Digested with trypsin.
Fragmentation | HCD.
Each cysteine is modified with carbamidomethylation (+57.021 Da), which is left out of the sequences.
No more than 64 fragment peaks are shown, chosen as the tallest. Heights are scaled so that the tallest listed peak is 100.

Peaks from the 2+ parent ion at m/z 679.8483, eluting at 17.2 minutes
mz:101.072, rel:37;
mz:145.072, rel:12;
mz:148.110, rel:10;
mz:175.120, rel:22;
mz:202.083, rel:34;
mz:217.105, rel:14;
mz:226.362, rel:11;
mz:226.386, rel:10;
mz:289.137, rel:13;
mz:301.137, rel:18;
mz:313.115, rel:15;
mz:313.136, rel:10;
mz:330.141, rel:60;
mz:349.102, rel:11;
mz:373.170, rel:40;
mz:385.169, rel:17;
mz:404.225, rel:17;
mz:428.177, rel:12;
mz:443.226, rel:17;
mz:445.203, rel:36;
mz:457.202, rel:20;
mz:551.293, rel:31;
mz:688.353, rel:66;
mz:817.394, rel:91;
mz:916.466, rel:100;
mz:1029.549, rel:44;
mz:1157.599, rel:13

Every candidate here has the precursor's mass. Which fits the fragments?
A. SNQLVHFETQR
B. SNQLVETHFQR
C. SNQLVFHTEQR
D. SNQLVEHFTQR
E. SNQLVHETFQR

Choice D (SNQLVEHFTQR).

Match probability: 90%
Fragment matches: 916.466 [y7]; 817.394 [y6]; 688.353 [y5]; 330.141 [b3]; 1029.549 [y8]; 101.072 [imm(Q)]; 202.083 [b2]; 551.293 [y4]; 175.120 [y1]; 404.225 [y3]; 443.226 [b4]; 313.115 [b3-NH3]; 1157.599 [y9]